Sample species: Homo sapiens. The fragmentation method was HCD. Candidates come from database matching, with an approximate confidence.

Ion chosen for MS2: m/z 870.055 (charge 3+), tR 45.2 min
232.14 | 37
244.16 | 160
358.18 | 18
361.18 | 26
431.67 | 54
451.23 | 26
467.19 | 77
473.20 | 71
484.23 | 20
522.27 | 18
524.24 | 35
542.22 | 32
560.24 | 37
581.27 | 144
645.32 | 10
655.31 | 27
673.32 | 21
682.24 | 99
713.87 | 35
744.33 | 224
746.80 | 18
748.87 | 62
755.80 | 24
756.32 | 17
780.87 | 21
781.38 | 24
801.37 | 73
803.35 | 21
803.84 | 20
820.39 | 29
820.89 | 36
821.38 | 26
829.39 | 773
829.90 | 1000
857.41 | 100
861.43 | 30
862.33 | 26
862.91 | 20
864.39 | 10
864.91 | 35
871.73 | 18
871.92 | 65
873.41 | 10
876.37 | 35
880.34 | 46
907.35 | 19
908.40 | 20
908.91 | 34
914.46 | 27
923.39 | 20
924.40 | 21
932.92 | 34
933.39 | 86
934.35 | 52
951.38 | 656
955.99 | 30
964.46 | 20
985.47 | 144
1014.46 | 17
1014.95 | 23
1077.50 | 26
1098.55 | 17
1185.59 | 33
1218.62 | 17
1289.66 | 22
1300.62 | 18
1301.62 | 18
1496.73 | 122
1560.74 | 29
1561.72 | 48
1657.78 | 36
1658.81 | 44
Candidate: HEADNDPTAPPYDSIQIYGYEGR (near certain, 99%)
Taxon: Homo sapiens | Neutral mass: 2607.143 Da | Order not fixed by the main ion series: H1-D6, P7-T8, P11-Y12, G22-R23
Explained peaks:
232.14,y2
361.18,y3
524.24,y4
581.27,y5
744.33,y6
857.41,y7
985.47,y8
1098.55,y9
1185.59,y10
1300.62,y11
1560.74,y13
780.87,y13^2
1657.78,y14
829.39,y14^2
864.91,y15^2
682.24,b6
880.34,b8
951.38,b9
755.80,b14^2
876.37,b16^2
932.92,b17^2
1014.46,b18^2
484.23,y8-H2O^2
820.39,y14-H2O^2
820.89,y14-NH3^2
862.33,b8-H2O
431.67,b8-H2O^2
934.35,b9-NH3
467.19,b9-H2O^2
746.80,b14-H2O^2
803.35,b15-H2O^2
803.84,b15-NH3^2
924.40,b17-NH3^2
358.18,int PPY
473.20,int PPYD
560.24,int PPYDS
673.32,int PPYDSI
781.38,y13^2 M+1
829.90,y14^2 M+1
1301.62,y11 M+1